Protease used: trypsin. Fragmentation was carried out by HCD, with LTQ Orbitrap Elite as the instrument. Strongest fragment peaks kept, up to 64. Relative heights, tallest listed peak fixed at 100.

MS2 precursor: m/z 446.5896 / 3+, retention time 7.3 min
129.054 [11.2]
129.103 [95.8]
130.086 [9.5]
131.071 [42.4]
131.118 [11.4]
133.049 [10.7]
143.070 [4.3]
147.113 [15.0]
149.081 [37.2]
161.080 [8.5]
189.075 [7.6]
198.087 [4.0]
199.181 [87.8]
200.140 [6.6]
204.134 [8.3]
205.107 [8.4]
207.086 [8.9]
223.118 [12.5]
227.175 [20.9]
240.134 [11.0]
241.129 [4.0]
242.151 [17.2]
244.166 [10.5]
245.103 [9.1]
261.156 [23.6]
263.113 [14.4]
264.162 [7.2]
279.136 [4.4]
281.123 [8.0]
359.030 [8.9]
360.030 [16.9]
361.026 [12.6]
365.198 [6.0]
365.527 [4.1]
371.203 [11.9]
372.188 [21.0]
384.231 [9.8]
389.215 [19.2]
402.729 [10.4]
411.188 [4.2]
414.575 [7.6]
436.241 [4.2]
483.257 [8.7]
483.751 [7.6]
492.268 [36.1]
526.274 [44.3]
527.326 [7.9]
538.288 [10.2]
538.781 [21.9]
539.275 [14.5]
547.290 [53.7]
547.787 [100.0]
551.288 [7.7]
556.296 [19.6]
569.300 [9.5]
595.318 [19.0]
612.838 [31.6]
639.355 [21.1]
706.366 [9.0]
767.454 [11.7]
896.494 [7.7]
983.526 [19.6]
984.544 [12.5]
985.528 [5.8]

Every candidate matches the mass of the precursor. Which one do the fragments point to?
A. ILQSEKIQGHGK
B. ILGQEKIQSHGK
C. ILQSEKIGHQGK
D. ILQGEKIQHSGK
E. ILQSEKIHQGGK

ILQSEKIHQGGK (E). In terms of matched b and y ions, the counts are 12 for A, 5 for B, 12 for C, 7 for D and 14 for E.

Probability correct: 99%
Peak labels: y10-NH3++ at 547.787; y1-H2O at 129.103; a2 at 199.181; y10-H2O++ at 547.290; y5 at 526.274; y9++ at 492.268; y11++ at 612.838; y3 at 261.156; y6 at 639.355; y4-NH3 at 372.188; b2 at 227.175; y10++ at 556.296; y9 at 983.526; y4 at 389.215; int(LQ) at 242.151; y1 at 147.113; y4-H2O at 371.203; y7 at 767.454; y7++ at 384.231; y1-NH3 at 130.086; y9-H2O++ at 483.257; y2 at 204.134; y8 at 896.494; y9-NH3++ at 483.751